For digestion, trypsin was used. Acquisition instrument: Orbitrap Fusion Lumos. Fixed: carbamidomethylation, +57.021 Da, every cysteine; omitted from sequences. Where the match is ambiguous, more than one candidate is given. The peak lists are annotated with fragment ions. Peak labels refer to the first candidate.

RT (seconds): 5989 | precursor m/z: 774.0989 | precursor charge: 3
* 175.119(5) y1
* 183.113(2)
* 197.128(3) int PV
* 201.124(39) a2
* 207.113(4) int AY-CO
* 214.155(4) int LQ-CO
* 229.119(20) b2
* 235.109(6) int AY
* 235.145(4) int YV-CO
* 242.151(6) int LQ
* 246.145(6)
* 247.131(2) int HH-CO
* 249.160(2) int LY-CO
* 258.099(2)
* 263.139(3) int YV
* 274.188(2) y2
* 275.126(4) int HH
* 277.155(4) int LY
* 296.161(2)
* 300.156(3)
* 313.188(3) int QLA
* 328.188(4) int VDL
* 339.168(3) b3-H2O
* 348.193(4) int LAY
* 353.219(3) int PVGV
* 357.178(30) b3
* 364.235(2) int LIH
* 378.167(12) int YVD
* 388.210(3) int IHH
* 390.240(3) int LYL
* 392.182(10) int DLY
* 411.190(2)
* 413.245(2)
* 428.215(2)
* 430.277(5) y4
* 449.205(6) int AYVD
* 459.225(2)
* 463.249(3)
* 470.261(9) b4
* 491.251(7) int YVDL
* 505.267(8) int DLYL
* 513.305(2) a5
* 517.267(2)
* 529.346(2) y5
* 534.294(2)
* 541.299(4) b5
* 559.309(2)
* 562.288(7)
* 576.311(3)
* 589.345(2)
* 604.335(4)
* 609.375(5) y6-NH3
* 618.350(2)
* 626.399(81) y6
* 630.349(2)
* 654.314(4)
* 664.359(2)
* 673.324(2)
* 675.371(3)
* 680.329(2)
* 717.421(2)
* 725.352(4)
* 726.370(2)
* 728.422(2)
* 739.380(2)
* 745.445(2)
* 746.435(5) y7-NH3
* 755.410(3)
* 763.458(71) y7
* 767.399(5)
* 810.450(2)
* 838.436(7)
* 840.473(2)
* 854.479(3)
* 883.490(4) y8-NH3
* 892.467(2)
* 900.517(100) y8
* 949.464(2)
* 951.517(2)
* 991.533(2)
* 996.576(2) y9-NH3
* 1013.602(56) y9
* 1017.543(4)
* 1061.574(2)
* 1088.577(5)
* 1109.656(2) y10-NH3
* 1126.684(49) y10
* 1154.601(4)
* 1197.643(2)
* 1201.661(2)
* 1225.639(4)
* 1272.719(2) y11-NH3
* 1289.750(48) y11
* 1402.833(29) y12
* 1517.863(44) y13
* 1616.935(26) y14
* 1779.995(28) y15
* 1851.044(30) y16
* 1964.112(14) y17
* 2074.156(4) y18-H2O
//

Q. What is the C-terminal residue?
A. Arginine, R.

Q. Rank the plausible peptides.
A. {"DLQLAYVDLYLIHHPVGVVR": "confident"}